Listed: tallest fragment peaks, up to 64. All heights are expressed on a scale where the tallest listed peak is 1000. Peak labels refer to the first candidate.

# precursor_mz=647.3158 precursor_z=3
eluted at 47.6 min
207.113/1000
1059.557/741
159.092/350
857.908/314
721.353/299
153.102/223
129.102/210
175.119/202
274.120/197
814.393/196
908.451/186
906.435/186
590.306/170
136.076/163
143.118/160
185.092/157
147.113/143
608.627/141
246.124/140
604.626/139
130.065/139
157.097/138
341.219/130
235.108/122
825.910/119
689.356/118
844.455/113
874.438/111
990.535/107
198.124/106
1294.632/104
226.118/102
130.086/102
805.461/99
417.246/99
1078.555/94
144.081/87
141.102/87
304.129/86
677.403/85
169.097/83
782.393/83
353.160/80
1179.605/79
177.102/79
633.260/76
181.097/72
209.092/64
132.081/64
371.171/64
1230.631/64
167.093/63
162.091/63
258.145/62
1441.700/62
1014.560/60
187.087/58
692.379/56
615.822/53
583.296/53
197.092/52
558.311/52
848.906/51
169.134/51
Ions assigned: {"147.113": "y(1)", "692.379": "y(5)", "908.451": "y(7)", "1078.555": "y(9)", "1179.605": "y(10)", "590.306": "y(10)++", "1294.632": "y(11)", "1441.700": "y(12)", "721.353": "y(12)++", "814.393": "y(13)++", "857.908": "y(14)++", "906.435": "y(15)++", "604.626": "y(15)+++", "226.118": "b(2)", "129.102": "y(1)-H2O", "130.086": "y(1)-NH3", "258.145": "y(2)-H2O", "844.455": "y(7)-CH4SO", "1014.560": "y(9)-CH4SO", "558.311": "y(10)-CH4SO++", "1230.631": "y(11)-CH4SO", "689.356": "y(12)-CH4SO++", "782.393": "y(13)-CH4SO++", "825.910": "y(14)-CH4SO++", "848.906": "y(14)-H2O++", "874.438": "y(15)-CH4SO++", "198.124": "a(2)", "353.160": "internal-PSW-H2O", "371.171": "internal-PSW", "159.092": "imm(W)"}
Call: [+57.0215]-APSWFDTGLSEM[+15.9949]RLEK
Chance of being right: 0.75
Precursor neutral mass: 1938.926 Da

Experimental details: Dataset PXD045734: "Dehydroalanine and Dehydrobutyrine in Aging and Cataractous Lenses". The sample under study is from Homo sapiens. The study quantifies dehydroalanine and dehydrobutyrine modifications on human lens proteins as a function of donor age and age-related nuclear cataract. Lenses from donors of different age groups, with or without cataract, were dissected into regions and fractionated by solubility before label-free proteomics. Conditions of this sample: material: lens fiber cells; extract: urea-insoluble fraction; lens region: inner nucleus. The digestion used trypsin. MS/MS on Q Exactive, fragmentation by HCD.